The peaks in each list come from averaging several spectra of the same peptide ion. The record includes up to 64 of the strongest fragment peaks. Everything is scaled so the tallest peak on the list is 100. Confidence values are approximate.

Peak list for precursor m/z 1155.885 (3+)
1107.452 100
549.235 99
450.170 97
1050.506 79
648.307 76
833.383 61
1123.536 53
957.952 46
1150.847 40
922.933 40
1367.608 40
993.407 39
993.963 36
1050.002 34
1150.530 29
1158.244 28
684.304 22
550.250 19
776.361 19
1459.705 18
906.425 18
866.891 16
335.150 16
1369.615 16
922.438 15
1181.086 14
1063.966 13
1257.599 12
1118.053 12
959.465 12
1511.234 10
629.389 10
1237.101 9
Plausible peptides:
* TVYVSDIDHQVTEENLAALFINC[Carbamidomethyl]GQVVDC[Carbamidomethyl]R: probable, 90%
Molecular formula: C148H233N41O51S2; Order taken from the database: T1-V11, T12-L16, A18-L19, C29-R30
Peak assignments: 335.15 is y2 +C[Carbamidomethyl]R, 450.17 is y3 +D, 549.24 is y4 +V, 648.31 is y5 +V, 776.36 is y6 +Q, 833.38 is y7 +G, 993.41 is y8 +C[Carbamidomethyl], 1107.45 is y9 +N, 1367.61 is y11 +FI, 684.30 is y11^2, 1257.60 is b11, 922.44 is b16^2, 957.95 is b17^2 +A, 1050.00 is b19^2 +AL, 1123.54 is b20^2 +F, 1237.10 is b22^2 +IN, 1050.51 is b19^2 M+1

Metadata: The sample is from Zea mays. The spectra were recorded with CID fragmentation.